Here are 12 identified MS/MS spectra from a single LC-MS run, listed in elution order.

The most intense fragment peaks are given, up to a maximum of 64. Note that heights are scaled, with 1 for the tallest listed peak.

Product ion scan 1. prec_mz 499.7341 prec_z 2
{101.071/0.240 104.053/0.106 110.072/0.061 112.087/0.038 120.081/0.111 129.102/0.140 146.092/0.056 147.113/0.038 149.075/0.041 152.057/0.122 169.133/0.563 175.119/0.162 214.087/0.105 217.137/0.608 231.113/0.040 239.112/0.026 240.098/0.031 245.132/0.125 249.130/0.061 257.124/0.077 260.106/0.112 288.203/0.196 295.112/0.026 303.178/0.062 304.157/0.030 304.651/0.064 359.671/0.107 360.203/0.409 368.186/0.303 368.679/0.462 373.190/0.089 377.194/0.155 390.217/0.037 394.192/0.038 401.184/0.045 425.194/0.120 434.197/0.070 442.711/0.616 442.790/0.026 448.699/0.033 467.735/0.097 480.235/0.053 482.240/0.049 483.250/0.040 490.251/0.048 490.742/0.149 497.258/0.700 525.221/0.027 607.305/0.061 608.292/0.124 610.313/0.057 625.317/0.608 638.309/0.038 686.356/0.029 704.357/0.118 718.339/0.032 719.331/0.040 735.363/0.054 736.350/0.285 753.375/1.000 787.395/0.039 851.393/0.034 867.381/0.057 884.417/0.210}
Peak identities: 147.113 is y1+ +K, 704.357 is y6+, 851.393 is y7+ +M[Oxidation], 295.112 is b2+ +FM[Oxidation], 129.102 is y1-H2O+, 686.356 is y6-H2O+, 787.395 is y7-CH4SO+, 231.113 is b2-CH4SO+, 467.735 is precursor-CH4SO++, 104.053 is immonium M, 120.081 is immonium F
Best hit: FM[Oxidation]EENGKK - 0.90
Modifications: oxidation on M2
Theoretical neutral mass: 997.4539 Da
Share of listed intensity explained: 8%
Bonds covered: 3 of 7
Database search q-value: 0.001
Measured neutral mass: 997.454 Da
Further peaks fit a co-eluting peptide: LMQQHGQR, charge 2, m/z 499.25; its peaks: 175.119 is y1+, 245.132 is b2+, 303.178 is y2+, 373.190 is b3+, 497.258 is y4+, 625.317 is y5+, 638.309 is b5+, 753.375 is y6+, 884.417 is y7+

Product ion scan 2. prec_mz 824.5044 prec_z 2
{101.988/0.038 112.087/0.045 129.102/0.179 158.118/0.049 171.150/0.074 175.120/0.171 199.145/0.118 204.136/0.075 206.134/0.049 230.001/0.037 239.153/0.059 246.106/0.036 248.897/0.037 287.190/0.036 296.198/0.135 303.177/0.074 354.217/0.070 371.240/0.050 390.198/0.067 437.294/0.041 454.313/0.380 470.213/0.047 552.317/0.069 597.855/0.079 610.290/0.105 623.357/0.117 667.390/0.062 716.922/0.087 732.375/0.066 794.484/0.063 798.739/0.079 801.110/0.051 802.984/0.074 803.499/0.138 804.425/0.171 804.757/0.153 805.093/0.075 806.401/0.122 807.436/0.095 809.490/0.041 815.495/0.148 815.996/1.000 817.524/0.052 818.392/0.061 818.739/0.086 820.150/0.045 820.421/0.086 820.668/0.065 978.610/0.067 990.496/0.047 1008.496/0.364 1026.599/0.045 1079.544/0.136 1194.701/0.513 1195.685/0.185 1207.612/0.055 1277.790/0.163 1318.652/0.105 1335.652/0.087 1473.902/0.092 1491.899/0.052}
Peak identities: 175.120 is y1+ +R, 371.240 is y3+ +PV, 1026.599 is y10+, 1194.701 is y12+ +PA, 597.855 is y12++, 199.145 is b2+ +VV, 454.313 is b4+ +VR, 978.610 is b10+, 1277.790 is b13+ +GNK, 1473.902 is b15+ +PV, 354.217 is y3-NH3+, 667.390 is y13-NH3++, 716.922 is y14-NH3++, 437.294 is b4-NH3+, 171.150 is a2+, 815.495 is precursor-H2O++, 815.996 is precursor-NH3++, 112.087 is immonium R-NH3
Best hit: VVVRPASVVAGNKPVR - 0.90
Modifications: none
Theoretical neutral mass: 1646.9944 Da
Share of listed intensity explained: 46%
Bonds covered: 6 of 15
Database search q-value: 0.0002
Measured neutral mass: 1646.994 Da

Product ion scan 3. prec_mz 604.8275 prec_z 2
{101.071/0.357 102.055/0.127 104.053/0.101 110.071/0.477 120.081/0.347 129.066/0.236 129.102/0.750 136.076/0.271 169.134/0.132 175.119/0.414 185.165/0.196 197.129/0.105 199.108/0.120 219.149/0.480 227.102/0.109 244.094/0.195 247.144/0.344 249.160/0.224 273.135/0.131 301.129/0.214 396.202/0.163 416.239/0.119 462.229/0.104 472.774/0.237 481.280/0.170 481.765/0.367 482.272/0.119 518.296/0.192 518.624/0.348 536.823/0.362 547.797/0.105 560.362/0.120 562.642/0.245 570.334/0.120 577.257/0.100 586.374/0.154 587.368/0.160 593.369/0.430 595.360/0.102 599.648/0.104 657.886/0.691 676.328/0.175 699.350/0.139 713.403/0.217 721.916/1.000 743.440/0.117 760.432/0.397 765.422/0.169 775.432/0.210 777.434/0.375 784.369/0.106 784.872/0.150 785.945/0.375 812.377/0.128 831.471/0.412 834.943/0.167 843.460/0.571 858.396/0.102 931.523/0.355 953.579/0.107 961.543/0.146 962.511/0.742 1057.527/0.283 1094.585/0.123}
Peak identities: 175.119 is y1+ +R, 760.432 is y7+, 831.471 is y8+ +A, 416.239 is y8++, 962.511 is y9+ +M, 481.765 is y9++, 247.144 is b2+ +FV, 219.149 is a2+, 102.055 is immonium E, 104.053 is immonium M, 120.081 is immonium F
Best hit: FVMAGTGEKLR - 0.90
Modifications: none
Theoretical neutral mass: 1207.6383 Da
Share of listed intensity explained: 23%
Bonds covered: 4 of 10
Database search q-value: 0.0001
Measured neutral mass: 1207.640 Da
Further peaks fit a co-eluting peptide: HYLPDKPGNIVDTEGR, charge 3, m/z 604.31; its peaks: 301.129 is b2+, 462.229 is y4+, 577.257 is y5+, 676.328 is y6+, 1057.527 is y10+

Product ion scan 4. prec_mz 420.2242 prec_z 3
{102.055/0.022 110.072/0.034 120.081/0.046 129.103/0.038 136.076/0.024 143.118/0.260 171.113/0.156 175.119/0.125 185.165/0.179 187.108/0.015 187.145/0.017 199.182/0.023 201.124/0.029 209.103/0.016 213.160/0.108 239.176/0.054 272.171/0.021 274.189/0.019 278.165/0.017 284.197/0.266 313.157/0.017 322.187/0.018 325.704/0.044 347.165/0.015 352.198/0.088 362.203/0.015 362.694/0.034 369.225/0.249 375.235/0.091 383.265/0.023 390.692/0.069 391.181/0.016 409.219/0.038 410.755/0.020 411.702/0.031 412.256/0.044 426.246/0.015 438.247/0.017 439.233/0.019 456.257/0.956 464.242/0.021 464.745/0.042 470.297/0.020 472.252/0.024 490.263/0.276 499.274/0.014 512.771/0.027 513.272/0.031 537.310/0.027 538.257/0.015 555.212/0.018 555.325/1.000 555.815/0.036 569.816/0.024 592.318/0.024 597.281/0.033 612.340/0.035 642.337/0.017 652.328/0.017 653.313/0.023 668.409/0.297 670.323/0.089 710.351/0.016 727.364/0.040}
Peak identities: 175.119 is y1+ +R, 274.189 is y2+ +V, 375.235 is y3+ +T, 490.263 is y4+ +D, 352.198 is b3+ +TLH, 472.252 is y4-H2O+, 187.145 is a2+, 110.072 is immonium H, 120.081 is immonium F
Best hit: TLHFNGVDTVR - 0.99
Modifications: none
Theoretical neutral mass: 1257.6466 Da
Share of listed intensity explained: 13%
Bonds covered: 5 of 10
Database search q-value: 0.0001
Measured neutral mass: 1257.651 Da
Further peaks fit a co-eluting peptide: GLIVSPPR, charge 2, m/z 419.76; its peaks: 171.113 is b2+, 272.171 is y2+, 284.197 is b3+, 369.225 is y3+, 383.265 is b4+, 456.257 is y4+, 470.297 is b5+, 555.325 is y5+, 668.409 is y6+

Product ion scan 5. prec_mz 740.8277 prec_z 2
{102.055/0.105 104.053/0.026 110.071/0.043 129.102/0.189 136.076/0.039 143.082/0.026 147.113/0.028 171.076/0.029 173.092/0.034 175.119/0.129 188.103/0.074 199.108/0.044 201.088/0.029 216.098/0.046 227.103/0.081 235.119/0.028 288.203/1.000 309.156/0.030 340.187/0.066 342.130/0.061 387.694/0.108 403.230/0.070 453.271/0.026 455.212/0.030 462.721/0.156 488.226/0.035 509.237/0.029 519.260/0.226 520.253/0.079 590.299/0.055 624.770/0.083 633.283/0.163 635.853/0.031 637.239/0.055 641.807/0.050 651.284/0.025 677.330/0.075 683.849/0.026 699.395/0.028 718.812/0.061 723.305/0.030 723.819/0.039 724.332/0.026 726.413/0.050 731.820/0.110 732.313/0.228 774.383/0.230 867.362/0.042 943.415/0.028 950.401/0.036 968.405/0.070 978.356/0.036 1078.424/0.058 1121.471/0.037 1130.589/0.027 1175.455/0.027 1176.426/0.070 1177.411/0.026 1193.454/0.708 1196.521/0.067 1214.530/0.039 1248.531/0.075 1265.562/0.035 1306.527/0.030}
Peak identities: 175.119 is y1+ +R, 288.203 is y2+ +L, 403.230 is y3+ +D, 462.721 is y7++, 1265.562 is y10+ +PED, 633.283 is y10++, 216.098 is b2+ +NT, 1078.424 is b9+, 1193.454 is b10+ +D, 1306.527 is b11+ +L, 1248.531 is y10-NH3+, 624.770 is y10-NH3++, 1176.426 is b10-NH3+, 188.103 is a2+, 731.820 is precursor-H2O++, 732.313 is precursor-NH3++, 199.108 is int TP, 227.103 is int PE, 342.130 is int PED, 102.055 is immonium E
Best hit: NTPEDCFRDDLR - 0.90
Modifications: none
Theoretical neutral mass: 1479.6412 Da
Share of listed intensity explained: 59%
Bonds covered: 5 of 11
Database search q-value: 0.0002
Measured neutral mass: 1479.641 Da
Further peaks fit a co-eluting peptide: EAAPHYTDTIDPELIKPTPKPTPPNAEPSAPGSMK, charge 5, m/z 740.38; its peaks: 147.113 is y1+, 201.088 is b2+, 519.260 is y5+, 590.299 is y6+, 677.330 is y7+, 774.383 is y8+, 1214.530 is b11+

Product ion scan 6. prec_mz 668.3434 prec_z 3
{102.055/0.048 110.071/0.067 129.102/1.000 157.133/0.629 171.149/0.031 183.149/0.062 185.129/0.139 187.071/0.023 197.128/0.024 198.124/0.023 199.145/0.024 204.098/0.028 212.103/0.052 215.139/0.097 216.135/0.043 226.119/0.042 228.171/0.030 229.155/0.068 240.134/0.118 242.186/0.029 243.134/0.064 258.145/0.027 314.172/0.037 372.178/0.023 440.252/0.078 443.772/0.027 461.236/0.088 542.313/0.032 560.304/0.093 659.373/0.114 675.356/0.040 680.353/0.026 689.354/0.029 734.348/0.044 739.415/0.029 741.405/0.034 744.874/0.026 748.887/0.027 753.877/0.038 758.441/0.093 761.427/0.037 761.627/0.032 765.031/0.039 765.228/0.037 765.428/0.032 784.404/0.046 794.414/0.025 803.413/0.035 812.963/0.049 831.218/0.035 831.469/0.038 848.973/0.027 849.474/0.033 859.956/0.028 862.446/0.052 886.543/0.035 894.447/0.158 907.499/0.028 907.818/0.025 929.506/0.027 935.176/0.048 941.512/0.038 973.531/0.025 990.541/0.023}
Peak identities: 734.348 is y6+, 862.446 is y7+ +K, 990.541 is y8+ +K, 675.356 is y11++ +VEM, 748.887 is y12++ +F, 784.404 is y13++ +A, 894.447 is y15++ +GY, 216.135 is b2+ +SK, 198.124 is b2-H2O+, 102.055 is immonium E
Best hit: SKGYAFVEMKKMEDAIR - 0.90
Modifications: none
Theoretical neutral mass: 2002.0016 Da
Share of listed intensity explained: 11%
Bonds covered: 7 of 16
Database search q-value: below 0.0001
Measured neutral mass: 2002.008 Da

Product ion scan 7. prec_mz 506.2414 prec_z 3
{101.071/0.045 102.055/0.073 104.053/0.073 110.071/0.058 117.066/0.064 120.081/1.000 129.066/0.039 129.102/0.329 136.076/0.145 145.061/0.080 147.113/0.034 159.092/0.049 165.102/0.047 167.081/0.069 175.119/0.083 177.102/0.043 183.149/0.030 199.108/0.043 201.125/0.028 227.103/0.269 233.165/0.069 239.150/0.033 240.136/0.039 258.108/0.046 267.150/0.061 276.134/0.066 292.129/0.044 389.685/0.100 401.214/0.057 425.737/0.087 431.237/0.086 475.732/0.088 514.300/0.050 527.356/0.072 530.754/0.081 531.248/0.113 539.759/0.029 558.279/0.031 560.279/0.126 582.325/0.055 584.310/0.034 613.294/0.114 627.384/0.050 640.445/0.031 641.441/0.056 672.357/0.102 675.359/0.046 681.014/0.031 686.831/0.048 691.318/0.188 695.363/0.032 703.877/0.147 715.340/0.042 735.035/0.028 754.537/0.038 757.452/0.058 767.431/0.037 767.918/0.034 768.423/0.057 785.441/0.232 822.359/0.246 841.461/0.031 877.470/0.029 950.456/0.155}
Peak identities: 175.119 is y1+ +R, 431.237 is y3+ +QQ, 560.279 is y4+ +E, 691.318 is y5+ +M, 822.359 is y6+ +M, 950.456 is y7+ +K, 475.732 is y7++, 539.759 is y8++ +Q, 613.294 is y9++ +F, 686.831 is y10++ +F, 715.340 is y11++ +G, 145.061 is b2+ +SG, 292.129 is b3+ +F, 530.754 is y8-H2O++, 531.248 is y8-NH3++, 117.066 is a2+, 258.108 is int EQ, 276.134 is int FQ, 101.071 is immonium Q, 102.055 is immonium E, 104.053 is immonium M, 120.081 is immonium F
Best hit: SGFFQKMMEQQR - 0.99
Modifications: none
Theoretical neutral mass: 1515.6963 Da
Share of listed intensity explained: 50%
Bonds covered: 10 of 11
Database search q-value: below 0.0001
Measured neutral mass: 1515.702 Da

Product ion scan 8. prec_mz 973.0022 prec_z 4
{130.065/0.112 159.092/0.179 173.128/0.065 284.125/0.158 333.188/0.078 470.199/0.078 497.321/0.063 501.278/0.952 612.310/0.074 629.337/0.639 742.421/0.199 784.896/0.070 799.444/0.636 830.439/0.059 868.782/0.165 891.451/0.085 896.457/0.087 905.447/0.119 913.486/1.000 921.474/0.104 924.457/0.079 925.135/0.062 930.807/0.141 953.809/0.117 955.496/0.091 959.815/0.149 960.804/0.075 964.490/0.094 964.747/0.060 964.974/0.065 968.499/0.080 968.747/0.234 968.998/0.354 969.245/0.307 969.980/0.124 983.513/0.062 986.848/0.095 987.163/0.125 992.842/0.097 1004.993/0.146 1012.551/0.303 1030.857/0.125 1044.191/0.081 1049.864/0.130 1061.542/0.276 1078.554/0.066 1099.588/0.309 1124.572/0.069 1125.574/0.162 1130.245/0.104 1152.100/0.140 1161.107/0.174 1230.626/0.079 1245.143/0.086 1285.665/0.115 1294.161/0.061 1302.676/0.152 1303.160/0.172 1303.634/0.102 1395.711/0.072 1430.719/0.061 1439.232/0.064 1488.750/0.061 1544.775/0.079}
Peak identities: 333.188 is y3+ +GTR, 501.278 is y5+ +PA, 629.337 is y6+ +Q, 742.421 is y7+ +I, 799.444 is y8+ +G, 913.486 is y9+ +N, 1012.551 is y10+ +V, 1285.665 is y12+ +WS, 784.896 is y15++ +PAD, 1230.626 is y24++, 1099.588 is b9+, 1544.775 is b13+, 905.447 is b16++ +AGH, 1004.993 is b18++ +QA, 1061.542 is b19++ +L, 1125.574 is b20++ +K, 1161.107 is b21++ +A, 1245.143 is b23++ +PA, 830.439 is b23+++, 1302.676 is b24++ +D, 868.782 is b24+++, 1395.711 is b25++ +W, 930.807 is b25+++, 1439.232 is b26++ +S, 959.815 is b26+++, 1488.750 is b27++ +V, 992.842 is b27+++, 1030.857 is b28+++ +N, 1049.864 is b29+++ +G, 1130.245 is b31+++ +IQ, 612.310 is y6-NH3+, 896.457 is y9-NH3+, 1152.100 is b21-H2O++, 1294.161 is b24-NH3++, 1430.719 is b26-NH3++, 173.128 is a2+, 968.499 is precursor-H2O++++, 968.747 is precursor-NH3++++, 284.125 is int PAD, 159.092 is immonium W, 968.998 is precursor-NH3++++ isotope, 969.245 is precursor-NH3++++ 2nd isotope
Best hit: VTNWTLLRDQTTDAGHQALKAPADWSVNGIQPAGTR - 0.99
Modifications: none
Theoretical neutral mass: 3887.9667 Da
Share of listed intensity explained: 81%
Bonds covered: 18 of 35
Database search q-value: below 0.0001
Measured neutral mass: 3887.980 Da

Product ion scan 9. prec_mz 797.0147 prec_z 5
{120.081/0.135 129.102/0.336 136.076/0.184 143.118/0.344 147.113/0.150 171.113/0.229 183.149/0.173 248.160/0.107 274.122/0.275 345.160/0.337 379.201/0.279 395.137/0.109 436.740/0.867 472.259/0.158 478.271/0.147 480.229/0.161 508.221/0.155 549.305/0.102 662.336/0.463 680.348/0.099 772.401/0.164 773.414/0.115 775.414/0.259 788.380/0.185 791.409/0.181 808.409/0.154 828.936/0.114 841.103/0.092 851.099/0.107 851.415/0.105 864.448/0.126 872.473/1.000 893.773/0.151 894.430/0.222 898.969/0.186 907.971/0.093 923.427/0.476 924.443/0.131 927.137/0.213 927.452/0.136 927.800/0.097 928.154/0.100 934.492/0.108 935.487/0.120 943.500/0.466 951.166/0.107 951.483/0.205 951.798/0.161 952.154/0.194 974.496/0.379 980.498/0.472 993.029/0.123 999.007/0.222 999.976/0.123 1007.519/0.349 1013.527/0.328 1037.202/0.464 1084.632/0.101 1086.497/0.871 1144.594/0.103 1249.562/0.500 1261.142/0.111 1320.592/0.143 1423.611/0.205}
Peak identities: 147.113 is y1+ +K, 662.336 is y6+, 775.414 is y7+ +I, 872.473 is y8+ +P, 436.740 is y8++, 943.500 is y9+ +A, 472.259 is y9++, 999.007 is y19++, 772.401 is b14++, 828.936 is b15++ +I, 864.448 is b16++ +A, 907.971 is b17++ +S, 993.029 is b19++ +AV, 1261.142 is b24++, 841.103 is b24+++, 927.800 is b26+++ +PY, 951.483 is b27+++ +A, 980.498 is b28+++ +S, 1013.527 is b29+++ +V, 1037.202 is b30+++ +A, 129.102 is y1-H2O+, 379.201 is y7-H2O++, 898.969 is b17-H2O++, 934.492 is b18-H2O++, 143.118 is int AV-CO, 171.113 is int AV, 136.076 is immonium Y
Best hit: SYGPGVKEEQVRNVIASAVSSQPHPYASVAPISEAVEK - 0.90
Modifications: none
Theoretical neutral mass: 3980.0280 Da
Share of listed intensity explained: 51%
Bonds covered: 14 of 37
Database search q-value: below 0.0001
Measured neutral mass: 3980.037 Da

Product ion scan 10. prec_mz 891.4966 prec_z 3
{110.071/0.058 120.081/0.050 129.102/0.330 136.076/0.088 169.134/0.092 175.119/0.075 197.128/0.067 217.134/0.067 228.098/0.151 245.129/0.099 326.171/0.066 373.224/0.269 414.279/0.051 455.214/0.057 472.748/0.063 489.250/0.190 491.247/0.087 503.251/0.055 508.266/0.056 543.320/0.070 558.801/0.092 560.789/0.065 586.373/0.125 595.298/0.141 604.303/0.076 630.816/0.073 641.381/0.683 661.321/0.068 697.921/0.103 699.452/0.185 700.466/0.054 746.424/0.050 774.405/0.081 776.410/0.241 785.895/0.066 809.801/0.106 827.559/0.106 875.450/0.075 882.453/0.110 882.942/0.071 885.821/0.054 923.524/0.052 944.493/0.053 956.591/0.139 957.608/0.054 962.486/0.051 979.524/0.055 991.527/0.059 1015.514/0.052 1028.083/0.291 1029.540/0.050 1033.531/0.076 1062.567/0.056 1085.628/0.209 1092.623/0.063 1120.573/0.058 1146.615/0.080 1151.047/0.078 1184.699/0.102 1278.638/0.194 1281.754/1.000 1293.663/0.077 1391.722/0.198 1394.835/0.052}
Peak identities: 175.119 is y1+ +R, 586.373 is y5+, 699.452 is y6+ +L, 414.279 is y7++ +K, 956.591 is y8+ +E, 1085.628 is y9+ +E, 543.320 is y9++, 1184.699 is y10+ +V, 1281.754 is y11+ +P, 641.381 is y11++, 1394.835 is y12+ +L, 697.921 is y12++, 1028.083 is y18++, 991.527 is b9+, 1120.573 is b10+ +E, 560.789 is b10++, 604.303 is b11++ +S, 1278.638 is b12+ +A, 1391.722 is b13+ +L, 228.098 is b3-H2O+, 595.298 is b11-H2O++, 630.816 is b12-H2O++, 885.821 is precursor-NH3+++, 169.134 is int PV-CO, 197.128 is int PV, 217.134 is int PF-CO, 245.129 is int PF, 326.171 is int PVE, 373.224 is int PFK, 455.214 is int PVEE, 503.251 is int PLYE, 661.321 is int PLYESA, 746.424 is int PFKPLY, 120.081 is immonium F, 136.076 is immonium Y
Best hit: SSAPFKPLYESALPVEEKLNIIAR - 0.99
Modifications: none
Theoretical neutral mass: 2671.4585 Da
Share of listed intensity explained: 67%
Bonds covered: 13 of 23
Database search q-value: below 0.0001
Measured neutral mass: 2671.468 Da

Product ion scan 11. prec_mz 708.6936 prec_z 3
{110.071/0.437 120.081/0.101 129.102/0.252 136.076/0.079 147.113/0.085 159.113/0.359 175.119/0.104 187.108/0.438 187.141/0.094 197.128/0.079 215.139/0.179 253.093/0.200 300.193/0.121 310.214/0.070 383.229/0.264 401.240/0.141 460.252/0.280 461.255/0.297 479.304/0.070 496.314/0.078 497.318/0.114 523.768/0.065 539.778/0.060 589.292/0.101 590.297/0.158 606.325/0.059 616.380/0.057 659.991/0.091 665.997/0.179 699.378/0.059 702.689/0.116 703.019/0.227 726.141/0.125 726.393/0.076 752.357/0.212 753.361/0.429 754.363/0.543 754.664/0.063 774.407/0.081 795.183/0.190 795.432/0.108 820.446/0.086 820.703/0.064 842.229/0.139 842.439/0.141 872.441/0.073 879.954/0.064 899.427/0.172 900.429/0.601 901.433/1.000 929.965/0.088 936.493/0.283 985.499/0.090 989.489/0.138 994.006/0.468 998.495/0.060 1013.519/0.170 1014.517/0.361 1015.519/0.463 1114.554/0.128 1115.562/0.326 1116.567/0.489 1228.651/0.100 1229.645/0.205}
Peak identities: 147.113 is y1+ +K, 616.380 is y5+, 523.768 is y8++ +WED, 879.954 is y14++, 936.493 is y15++ +L, 994.006 is y16++ +D, 253.093 is b2+ +HD, 539.778 is b9++, 989.489 is b16++, 129.102 is y1-H2O+, 842.439 is y7-H2O+, 985.499 is y16-NH3++, 702.689 is precursor-H2O+++, 703.019 is precursor-NH3+++, 110.071 is immonium H
Best hit: HDLWRAIGEWEDRLAEK - 0.90
Modifications: none
Theoretical neutral mass: 2123.0548 Da
Share of listed intensity explained: 21%
Bonds covered: 6 of 16
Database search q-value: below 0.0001
Measured neutral mass: 2123.059 Da

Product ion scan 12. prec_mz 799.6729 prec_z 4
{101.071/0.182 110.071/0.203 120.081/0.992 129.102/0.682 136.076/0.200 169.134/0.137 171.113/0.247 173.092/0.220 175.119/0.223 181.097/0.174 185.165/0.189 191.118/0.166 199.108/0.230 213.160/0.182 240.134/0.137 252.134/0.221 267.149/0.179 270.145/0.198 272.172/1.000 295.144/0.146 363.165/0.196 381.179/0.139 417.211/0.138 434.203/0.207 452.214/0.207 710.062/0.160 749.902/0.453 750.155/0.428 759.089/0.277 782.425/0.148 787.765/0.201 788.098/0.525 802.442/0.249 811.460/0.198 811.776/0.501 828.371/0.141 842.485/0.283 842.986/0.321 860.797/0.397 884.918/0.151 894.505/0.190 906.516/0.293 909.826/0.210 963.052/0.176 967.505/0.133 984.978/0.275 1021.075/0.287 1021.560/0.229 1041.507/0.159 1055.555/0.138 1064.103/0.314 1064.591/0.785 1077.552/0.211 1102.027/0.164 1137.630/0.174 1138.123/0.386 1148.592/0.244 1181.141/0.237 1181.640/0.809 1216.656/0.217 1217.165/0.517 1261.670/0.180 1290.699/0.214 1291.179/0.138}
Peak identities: 175.119 is y1+ +R, 842.485 is y14++, 906.516 is y15++ +Q, 963.052 is y16++ +L, 1064.103 is y18++ +SD, 1137.630 is y19++ +F, 1181.141 is y20++ +S, 787.765 is y20+++, 1216.656 is y21++ +A, 1055.555 is y8-NH3+, 381.179 is b4-H2O+, 452.214 is b5-H2O+, 173.092 is a2+, 270.145 is a3+, 417.211 is int PTAF, 101.071 is immonium Q, 120.081 is immonium F, 788.098 is y20+++ isotope, 842.986 is y14++ isotope, 1138.123 is y19++ isotope, 1217.165 is y21++ isotope
Best hit: EAPTAFFASFSDLQSALKVLPENSKWRR - 0.90
Modifications: none
Theoretical neutral mass: 3194.6513 Da
Share of listed intensity explained: 34%
Bonds covered: 8 of 27
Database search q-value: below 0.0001
Measured neutral mass: 3194.662 Da

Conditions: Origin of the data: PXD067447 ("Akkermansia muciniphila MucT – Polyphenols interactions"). Source organism: Akkermansia muciniphila ATCC BAA-835. The sample: strain: MucT (ATCC BAA-835); material: cells; medium: basal medium; treatment: vehicle control; time: 21 h. Proteins were proteolysed with trypsin. The measurements used Orbitrap Exploris 480 as the mass spectrometer and HCD for fragmentation.